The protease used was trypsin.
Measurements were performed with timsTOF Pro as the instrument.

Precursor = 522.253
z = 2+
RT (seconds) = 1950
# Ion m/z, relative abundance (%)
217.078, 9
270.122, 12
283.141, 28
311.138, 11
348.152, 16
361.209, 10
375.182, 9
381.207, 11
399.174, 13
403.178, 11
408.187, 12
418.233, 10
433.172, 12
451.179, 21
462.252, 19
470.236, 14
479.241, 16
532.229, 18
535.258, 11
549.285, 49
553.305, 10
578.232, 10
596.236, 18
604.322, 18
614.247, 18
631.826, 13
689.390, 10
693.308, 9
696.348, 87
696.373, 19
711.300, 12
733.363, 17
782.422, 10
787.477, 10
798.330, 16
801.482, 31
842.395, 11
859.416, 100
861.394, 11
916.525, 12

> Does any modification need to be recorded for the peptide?
Nope.

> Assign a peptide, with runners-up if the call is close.
SPYFSTDVK
Conf.: 99%

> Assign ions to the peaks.
859.416  y7
696.348  y6
549.285  y5
283.141  int. YF-CO
451.179  int. FSTD
462.252  y4
348.152  b3
798.330  b7
470.236  y8-NH3^2
408.187  int. PYF
711.300  int. PYFSTD
311.138  int. YF
842.395  y7-NH3
403.178  int. STDV
361.209  y3